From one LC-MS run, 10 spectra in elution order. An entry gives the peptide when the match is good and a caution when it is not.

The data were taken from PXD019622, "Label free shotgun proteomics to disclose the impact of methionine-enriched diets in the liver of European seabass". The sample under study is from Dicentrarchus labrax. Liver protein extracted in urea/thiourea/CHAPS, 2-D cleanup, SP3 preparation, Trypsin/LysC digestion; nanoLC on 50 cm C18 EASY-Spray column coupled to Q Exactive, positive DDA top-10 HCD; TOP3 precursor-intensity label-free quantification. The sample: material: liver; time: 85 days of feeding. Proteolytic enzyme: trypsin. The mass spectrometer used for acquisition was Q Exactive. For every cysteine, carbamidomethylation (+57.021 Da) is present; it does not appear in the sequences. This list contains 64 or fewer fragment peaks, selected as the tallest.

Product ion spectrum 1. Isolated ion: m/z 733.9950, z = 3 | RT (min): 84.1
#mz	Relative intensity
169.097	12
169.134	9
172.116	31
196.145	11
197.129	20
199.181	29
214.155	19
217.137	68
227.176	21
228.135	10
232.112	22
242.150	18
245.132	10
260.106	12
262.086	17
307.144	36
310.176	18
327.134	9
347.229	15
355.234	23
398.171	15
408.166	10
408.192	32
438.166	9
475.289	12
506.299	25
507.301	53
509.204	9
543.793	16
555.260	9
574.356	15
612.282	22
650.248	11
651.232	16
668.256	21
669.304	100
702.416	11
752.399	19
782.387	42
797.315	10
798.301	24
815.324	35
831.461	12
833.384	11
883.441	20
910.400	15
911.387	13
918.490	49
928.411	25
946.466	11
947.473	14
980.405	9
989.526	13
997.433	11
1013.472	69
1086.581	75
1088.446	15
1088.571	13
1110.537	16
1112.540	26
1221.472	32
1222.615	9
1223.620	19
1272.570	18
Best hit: FVGTWKM(ox)ISSDNFDDYMK
Confidence in the match: 55%
Alternatives: other 45%
Peak assignments: 1221.472 is y10, 327.134 is y5-H2O 2+

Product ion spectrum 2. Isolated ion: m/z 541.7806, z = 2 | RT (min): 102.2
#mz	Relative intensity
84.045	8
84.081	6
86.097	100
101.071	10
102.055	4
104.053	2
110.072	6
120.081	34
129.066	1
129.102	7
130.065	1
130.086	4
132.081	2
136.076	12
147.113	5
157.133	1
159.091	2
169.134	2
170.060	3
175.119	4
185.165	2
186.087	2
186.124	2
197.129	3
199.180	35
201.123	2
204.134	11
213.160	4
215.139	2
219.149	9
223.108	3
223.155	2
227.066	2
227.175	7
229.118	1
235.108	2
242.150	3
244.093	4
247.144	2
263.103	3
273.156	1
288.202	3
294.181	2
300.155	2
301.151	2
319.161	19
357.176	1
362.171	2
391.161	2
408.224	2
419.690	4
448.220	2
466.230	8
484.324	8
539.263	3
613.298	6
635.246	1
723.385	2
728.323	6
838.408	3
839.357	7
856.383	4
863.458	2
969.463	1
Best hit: unidentified
Seems to contain ions of: VFDAIMNFK (2+, m/z 542.78): 147.113 is y1, 247.144 is b2, 294.181 is y2, 362.171 is b3, 408.224 is y3, 539.263 is y4, 723.385 is y6, 838.408 is y7

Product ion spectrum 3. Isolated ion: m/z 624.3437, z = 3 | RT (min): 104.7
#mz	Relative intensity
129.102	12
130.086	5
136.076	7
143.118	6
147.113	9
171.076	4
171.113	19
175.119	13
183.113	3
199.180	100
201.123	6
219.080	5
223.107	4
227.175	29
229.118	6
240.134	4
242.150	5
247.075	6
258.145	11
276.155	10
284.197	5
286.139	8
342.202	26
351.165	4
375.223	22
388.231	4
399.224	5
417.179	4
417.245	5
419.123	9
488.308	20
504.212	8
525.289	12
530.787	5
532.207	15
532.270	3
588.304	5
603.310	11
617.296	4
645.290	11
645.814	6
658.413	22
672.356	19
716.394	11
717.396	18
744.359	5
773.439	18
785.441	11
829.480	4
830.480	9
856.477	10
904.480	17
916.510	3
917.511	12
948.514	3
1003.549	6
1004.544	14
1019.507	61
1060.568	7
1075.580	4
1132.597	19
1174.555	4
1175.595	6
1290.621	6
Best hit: EKQLQQLETDLKIER
Confidence in the match: 55%
Alternatives: other 45%
Peak assignments: 175.119 is y1, 417.245 is y3, 658.413 is y5, 773.439 is y6, 1003.549 is y8, 258.145 is b2, 856.477 is y7-H2O, 240.134 is b2-H2O

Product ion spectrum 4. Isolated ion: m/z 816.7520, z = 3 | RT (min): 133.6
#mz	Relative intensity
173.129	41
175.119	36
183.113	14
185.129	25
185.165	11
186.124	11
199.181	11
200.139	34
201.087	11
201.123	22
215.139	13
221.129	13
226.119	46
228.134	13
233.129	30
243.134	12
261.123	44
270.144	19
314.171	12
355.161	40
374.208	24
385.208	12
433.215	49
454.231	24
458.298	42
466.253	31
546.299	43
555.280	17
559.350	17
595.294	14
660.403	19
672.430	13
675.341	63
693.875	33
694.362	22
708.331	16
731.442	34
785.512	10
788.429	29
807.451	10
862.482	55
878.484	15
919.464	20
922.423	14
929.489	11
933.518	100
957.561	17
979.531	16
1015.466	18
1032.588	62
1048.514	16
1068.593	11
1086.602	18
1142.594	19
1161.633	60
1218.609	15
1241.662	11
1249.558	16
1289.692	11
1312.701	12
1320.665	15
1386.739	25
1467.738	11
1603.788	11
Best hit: not identified

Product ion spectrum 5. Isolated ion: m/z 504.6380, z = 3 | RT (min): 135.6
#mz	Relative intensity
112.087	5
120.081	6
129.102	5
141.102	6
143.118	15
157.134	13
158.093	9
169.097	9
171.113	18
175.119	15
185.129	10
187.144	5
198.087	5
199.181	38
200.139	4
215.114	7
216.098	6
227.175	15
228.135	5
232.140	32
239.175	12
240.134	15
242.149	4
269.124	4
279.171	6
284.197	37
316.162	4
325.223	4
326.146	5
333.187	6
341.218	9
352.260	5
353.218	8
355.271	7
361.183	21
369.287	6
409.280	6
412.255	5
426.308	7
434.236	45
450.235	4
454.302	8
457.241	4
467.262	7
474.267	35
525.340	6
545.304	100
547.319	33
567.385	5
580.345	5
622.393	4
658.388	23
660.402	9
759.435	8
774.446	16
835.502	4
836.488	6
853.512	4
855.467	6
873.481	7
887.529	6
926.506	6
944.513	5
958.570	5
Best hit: unknown

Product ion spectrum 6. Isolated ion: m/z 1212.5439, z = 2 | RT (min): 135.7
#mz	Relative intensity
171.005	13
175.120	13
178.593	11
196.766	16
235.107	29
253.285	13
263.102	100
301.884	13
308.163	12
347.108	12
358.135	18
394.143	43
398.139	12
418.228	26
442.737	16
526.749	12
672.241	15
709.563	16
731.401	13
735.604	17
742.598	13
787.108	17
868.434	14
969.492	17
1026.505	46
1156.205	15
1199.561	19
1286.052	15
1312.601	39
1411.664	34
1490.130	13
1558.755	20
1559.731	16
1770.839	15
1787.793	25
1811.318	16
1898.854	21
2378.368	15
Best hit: none found

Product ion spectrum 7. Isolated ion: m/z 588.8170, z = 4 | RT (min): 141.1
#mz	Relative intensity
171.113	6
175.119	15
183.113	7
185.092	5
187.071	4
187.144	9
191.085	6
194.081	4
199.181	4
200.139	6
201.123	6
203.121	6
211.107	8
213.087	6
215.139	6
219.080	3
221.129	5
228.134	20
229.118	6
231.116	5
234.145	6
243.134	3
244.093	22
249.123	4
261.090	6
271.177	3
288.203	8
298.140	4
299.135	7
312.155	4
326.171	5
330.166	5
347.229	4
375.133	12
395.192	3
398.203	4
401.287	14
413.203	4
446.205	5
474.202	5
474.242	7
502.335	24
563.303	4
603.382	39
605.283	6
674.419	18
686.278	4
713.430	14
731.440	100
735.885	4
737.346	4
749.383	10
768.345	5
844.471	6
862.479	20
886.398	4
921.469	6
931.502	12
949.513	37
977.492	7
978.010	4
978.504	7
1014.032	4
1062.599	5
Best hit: unassigned

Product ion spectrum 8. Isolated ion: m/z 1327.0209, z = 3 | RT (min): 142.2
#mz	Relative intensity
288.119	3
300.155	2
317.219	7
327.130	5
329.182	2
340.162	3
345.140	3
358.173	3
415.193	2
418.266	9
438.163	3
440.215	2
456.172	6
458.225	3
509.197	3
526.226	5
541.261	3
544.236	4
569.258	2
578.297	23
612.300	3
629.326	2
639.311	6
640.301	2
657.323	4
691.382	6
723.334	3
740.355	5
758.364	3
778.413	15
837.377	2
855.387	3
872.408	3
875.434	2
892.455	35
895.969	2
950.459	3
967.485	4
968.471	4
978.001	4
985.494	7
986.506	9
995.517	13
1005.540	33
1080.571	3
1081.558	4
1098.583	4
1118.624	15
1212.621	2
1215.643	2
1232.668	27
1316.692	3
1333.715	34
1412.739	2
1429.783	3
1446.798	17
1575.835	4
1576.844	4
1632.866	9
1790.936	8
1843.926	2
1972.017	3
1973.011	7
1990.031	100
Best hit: unassigned

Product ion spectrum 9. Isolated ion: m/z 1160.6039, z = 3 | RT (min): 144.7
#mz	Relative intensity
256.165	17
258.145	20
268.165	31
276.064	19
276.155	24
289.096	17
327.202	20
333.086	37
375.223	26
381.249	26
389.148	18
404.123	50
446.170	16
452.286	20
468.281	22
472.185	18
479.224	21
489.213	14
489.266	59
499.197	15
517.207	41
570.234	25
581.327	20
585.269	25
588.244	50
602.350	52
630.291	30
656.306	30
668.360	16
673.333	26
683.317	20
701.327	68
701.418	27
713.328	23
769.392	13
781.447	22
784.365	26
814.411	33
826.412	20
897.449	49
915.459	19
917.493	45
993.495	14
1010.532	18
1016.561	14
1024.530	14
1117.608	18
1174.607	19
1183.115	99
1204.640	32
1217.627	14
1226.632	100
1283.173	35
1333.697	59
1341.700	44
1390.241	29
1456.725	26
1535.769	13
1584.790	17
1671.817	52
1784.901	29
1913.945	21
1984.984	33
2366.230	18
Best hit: not identified

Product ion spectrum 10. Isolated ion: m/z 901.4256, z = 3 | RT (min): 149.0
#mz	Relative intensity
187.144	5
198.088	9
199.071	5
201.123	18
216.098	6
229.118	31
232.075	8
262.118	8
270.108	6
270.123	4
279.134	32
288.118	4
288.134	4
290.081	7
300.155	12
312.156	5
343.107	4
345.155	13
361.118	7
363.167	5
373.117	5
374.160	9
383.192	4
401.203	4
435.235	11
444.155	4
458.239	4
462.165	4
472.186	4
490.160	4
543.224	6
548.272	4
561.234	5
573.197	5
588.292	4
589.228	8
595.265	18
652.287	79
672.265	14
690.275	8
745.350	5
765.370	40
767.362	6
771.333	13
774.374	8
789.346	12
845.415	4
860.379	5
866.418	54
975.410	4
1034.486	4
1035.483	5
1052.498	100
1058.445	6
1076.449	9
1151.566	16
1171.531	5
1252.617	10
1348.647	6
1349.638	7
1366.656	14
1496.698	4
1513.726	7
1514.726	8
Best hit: unassigned